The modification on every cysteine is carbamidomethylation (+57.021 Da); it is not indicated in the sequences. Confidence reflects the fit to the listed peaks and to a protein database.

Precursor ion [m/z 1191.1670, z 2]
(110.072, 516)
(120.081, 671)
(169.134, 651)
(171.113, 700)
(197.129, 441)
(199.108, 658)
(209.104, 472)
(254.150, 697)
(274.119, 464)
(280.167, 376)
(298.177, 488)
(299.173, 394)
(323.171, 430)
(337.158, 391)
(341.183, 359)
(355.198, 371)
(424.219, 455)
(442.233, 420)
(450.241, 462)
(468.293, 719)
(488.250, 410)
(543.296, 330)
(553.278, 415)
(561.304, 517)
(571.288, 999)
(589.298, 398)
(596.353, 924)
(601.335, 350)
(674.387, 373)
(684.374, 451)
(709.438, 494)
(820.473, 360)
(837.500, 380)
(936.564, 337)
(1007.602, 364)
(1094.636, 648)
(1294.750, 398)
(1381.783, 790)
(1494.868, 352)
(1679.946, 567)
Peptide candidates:
- TPVGSFLGQLSSLSAVQLGAHAIK - almost certain, 99%
Calculated mass: 2380.3114 Da
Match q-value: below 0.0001
Protein's organism: Neurospora crassa
Observed mass: 2380.319 Da
Residues the ladder does not order: T1-P2, G8-Q9, S12-L13, G19-A20, H21-K24
Identified fragments: Imm-H at 110.072; Imm-F at 120.081; int PV-CO at 169.134; a2 at 171.113; int PV at 197.129; b2 at 199.108; int AH at 209.104; int PVG at 254.150; b3-H2O at 280.167; b3 at 298.177; int LGQ at 299.173; int PVGS at 341.183; b4 at 355.198; b5-H2O at 424.219; b5 at 442.233; y4 at 468.293; int PVGSF at 488.250; a6 at 561.304; b6-H2O at 571.288; b6 at 589.298; y6 at 596.353; int PVGSFL at 601.335; b7-H2O at 684.374; y7 at 709.438; y8-NH3 at 820.473; y8 at 837.500; y9 at 936.564; y10 at 1007.602; y11 at 1094.636; y13 at 1294.750; y14 at 1381.783; y15 at 1494.868; y17 at 1679.946

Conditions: The sample originates from Neurospora crassa. The protein sample was treated with trypsin for digestion. The mass spectrometer used for acquisition was Q Exactive.